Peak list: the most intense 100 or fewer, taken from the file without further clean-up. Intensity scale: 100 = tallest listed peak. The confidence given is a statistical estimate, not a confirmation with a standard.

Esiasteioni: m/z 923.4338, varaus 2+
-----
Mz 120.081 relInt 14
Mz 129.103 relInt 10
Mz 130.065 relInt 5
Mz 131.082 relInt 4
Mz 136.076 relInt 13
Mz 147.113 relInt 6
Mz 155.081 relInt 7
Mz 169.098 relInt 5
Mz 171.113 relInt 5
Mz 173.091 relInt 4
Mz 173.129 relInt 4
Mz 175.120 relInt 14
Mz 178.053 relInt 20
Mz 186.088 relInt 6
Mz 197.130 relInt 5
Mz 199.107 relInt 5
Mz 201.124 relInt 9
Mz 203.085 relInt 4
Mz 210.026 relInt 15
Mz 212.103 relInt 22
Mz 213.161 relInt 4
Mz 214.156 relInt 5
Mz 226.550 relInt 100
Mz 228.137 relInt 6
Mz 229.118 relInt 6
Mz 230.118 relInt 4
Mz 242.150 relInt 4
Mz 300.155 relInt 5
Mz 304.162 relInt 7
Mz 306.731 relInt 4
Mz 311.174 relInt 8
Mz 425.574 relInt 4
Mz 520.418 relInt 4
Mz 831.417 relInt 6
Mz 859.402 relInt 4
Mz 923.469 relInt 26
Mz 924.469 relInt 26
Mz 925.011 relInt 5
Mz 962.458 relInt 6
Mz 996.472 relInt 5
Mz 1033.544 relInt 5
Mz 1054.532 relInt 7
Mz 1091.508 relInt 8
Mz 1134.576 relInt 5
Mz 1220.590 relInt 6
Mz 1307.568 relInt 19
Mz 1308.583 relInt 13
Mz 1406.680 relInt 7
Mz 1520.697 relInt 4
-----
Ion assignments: 175.120 is y1 +R, 304.162 is y2 +E, 831.417 is y7, 962.458 is y8 +M, 1091.508 is y9 +E, 1307.568 is y11 +SE, 1520.697 is y13 +NV, 229.118 is b2 +DI, 201.124 is a2, 1308.583 is y11 isotope
First choice: DIPNVSEEMLADLDER
Confidence in the match: confident
PTMs: none | Formula: C76H124N20O31S | Monoisotopic mass: 1844.8462 Da | Precursor error: +3.7 ppm | Intensity explained: 19% | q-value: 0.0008 | Precursor neutral mass: 1844.853 Da | Order not shown by the fragments: D1-I2, N4-V5, S6-E7, L10-D14

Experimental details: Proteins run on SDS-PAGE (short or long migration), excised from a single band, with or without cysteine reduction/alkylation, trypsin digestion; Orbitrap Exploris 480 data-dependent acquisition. Proteins were proteolysed with trypsin. The instrument was Orbitrap Exploris 480.